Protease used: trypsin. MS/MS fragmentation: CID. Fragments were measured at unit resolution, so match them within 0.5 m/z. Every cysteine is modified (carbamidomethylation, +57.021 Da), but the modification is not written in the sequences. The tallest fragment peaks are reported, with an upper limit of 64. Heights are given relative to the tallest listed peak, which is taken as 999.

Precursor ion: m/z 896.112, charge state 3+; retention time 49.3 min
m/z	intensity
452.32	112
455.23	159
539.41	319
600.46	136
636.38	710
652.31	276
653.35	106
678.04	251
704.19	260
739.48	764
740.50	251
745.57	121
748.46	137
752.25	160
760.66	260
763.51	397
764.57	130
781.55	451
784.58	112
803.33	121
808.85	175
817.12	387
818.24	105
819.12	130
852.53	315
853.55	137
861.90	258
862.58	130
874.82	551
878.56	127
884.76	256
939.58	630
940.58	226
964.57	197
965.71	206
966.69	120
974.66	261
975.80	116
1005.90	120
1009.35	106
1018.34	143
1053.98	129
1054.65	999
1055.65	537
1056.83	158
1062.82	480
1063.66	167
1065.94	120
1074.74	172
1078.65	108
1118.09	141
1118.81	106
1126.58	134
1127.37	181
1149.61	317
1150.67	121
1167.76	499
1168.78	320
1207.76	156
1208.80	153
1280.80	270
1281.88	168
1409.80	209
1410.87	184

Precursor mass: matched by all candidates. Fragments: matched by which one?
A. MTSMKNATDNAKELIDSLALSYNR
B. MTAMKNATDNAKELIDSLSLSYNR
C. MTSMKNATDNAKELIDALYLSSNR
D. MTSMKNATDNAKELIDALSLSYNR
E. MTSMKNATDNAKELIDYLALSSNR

Candidate B.

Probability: 0.99
Fragment annotation: 452.32: y3; 539.41: y4; 652.31: y5; 653.35: y5 isotope; 704.19: b13 2+; 739.48: y6; 740.50: y6 isotope; 748.46: b7; 760.66: b14 2+ or y13-H2O 2+; 817.12: b15 2+; 819.12: y22 3+; 852.53: y7; 853.55: y7 isotope; 874.82: b16 2+; 939.58: y8; 940.58: y8 isotope; 964.57: b9; 965.71: b18-H2O 2+; 974.66: b18 2+; 1005.90: y18 2+; 1018.34: b19 2+; 1054.65: y9; 1055.65: y9 isotope; 1062.82: y19 2+; 1074.74: b20 2+; 1078.65: b10; 1126.58: y20 2+; 1149.61: b11; 1167.76: y10; 1168.78: y10 isotope; 1280.80: y11; 1281.88: y11 isotope; 1409.80: y12; 1410.87: y12 isotope